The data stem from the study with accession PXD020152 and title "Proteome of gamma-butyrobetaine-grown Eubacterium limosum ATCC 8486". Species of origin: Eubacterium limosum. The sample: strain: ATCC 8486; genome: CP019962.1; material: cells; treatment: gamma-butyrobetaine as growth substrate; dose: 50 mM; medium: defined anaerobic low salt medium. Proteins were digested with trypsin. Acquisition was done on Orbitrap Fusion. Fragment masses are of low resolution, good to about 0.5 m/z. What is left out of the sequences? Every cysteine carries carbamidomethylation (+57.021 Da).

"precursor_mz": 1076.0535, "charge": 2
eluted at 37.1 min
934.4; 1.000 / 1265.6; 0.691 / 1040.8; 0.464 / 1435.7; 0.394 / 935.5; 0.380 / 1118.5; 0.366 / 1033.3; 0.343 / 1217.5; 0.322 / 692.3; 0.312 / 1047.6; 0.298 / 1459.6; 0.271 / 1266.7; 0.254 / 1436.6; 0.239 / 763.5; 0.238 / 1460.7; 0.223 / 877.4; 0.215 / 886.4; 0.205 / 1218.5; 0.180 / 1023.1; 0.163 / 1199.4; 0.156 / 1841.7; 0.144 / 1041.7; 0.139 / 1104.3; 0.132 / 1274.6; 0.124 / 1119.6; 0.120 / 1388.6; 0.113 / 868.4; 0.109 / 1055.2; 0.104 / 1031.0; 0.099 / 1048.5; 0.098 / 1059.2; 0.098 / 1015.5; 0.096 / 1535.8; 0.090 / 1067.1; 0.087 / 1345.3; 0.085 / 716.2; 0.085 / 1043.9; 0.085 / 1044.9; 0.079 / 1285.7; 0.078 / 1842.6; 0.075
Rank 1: ALDDDSVGIFAIGNAPTALYK
Certainty: 0.99
Modified residues: none | Chemical formula: C97H151N23O32 | Share of listed intensity explained: 87% | Backbone bonds with an ion: 10 of 20 | Species: Eubacterium limosum | Stretches of unproven order: L2-V7, G8-I9, P16-L19, Y20-K21
What each peak is:
ion	m/z
y6	692.3
y7	763.5
y8	877.4
y9	934.4
y10	1047.6
y11	1118.5
y12	1265.6
y14	1435.7
y20^2	1040.8
b7	716.2
b9	886.4
b10	1033.3
b11	1104.3
b12	1217.5
b13	1274.6
b14	1388.6
b15	1459.6
b19	1841.7
b9-H2O	868.4
b12-H2O	1199.4
precursor-H2O^2	1067.1
y9 isotope	935.5
y10 isotope	1048.5
y11 isotope	1119.6
b12 isotope	1218.5
y12 isotope	1266.7
y14 isotope	1436.6
b15 isotope	1460.7
b19 isotope	1842.6